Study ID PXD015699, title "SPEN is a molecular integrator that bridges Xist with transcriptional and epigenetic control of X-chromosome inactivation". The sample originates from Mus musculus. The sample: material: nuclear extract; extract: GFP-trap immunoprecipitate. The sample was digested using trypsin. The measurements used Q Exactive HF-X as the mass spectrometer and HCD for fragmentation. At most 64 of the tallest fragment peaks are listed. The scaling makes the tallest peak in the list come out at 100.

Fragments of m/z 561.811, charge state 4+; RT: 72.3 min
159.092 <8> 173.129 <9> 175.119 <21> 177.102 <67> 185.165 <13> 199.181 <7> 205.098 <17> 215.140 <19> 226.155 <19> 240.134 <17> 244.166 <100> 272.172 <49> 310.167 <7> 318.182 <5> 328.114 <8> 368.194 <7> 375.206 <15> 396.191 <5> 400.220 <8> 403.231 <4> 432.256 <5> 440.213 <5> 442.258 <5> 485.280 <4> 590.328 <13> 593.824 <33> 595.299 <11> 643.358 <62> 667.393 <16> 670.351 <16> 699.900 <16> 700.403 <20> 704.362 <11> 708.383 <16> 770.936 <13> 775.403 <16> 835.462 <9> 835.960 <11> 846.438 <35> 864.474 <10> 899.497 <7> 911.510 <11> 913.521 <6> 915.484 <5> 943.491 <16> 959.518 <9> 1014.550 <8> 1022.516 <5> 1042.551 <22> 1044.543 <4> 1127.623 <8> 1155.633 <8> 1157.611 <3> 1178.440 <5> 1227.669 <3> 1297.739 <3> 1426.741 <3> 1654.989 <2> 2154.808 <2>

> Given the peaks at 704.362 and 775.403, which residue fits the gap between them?
Observed 71.041, residue mass 71.037, matched to alanine (A).

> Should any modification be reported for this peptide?
None to report.

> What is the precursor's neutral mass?
The value is 2243.215 Da, the product of (m/z − 1.00728) and 4.

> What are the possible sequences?
1) GFLEKEAAIVSRPLNPFMPK	near certain

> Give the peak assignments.
a2+ 177.10
b2+ 205.10
y2-H2O+ 226.16
y2+ 244.17
y5++ 310.17
b3+ 318.18
y3+ 375.21
internal-KEAA 400.22
y10++ 593.82
y11++ 643.36
b13++ 699.90
b13++ iso1 700.40
b6+ 704.36
y14++ 770.94
b7+ 775.40
y15++ 835.46
y15++ iso1 835.96
b8+ 846.44
y16++ 899.50
b9+ 959.52
b11-H2O+ 1127.62

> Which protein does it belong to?
Nitric oxide synthase-interacting protein (Nosip, Q9D6T0), residues 113 to 132.